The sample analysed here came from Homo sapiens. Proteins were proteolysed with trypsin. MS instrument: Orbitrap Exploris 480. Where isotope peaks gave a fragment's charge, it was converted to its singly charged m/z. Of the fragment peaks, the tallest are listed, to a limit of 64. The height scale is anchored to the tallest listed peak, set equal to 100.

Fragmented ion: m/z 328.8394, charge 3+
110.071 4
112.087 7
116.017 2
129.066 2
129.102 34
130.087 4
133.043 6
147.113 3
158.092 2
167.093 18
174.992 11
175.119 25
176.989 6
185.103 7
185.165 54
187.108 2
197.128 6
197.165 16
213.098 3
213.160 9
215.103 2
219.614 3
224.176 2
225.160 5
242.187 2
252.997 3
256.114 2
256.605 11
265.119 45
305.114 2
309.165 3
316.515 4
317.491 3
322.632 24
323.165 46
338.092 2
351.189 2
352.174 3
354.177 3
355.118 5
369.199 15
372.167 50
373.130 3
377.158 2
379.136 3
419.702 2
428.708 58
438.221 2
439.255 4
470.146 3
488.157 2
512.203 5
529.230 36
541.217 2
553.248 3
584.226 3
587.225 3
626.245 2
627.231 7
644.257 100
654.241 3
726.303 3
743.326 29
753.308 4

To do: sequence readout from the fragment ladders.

The precursor has m/z 328.8394 and charge 3+, which gives a neutral mass of 983.496 Da.

In the y series, reading runs from the C-terminus and begins at water plus a proton (19.018):
y1 175.119: +156.101 = R
y2 369.199: +194.080 = H(+57.02)
y3 529.230: +160.031 = C(+57.02)
y4 644.257: +115.027 = D
y5 743.326: +99.069 = V
The last y ion falls 241.18 short of MH+, which corresponds to a gap consistent with K + L/I

Together the steps give [241.18 Da]VDC[+57.0215]H[+57.0215]R, with each open stretch written as its mass.

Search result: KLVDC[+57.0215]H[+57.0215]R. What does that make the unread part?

- KL: calculated 241.179, observed 241.18
The peptide's calculated mass is 983.497 Da.

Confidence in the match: probable, 90%
Ions assigned:
644.26  y4
428.71  y6^2
185.17  int(LV-CO)
372.17  y5^2
323.17  parent-NH3^3
265.12  y3^2
529.23  y3
743.33  y5
175.12  y1
322.63  y4^2
369.20  y2
256.61  y3-NH3^2
213.16  int(LV)
185.10  y2^2
627.23  y4-NH3
112.09  immonium R-NH3
133.04  immonium C(cam)
355.12  int(C[+57.0215]H[+57.0215])
225.16  b2-NH3
512.20  y3-NH3
110.07  immonium H
439.26  b4-NH3
470.15  int(DC[+57.0215]H[+57.0215])
352.17  y2-NH3
726.30  y5-NH3
626.25  y4-H2O
419.70  y6-H2O^2
187.11  int(VD-CO)
224.18  b2-H2O
158.09  y1-NH3
215.10  int(VD)
242.19  b2
351.19  y2-H2O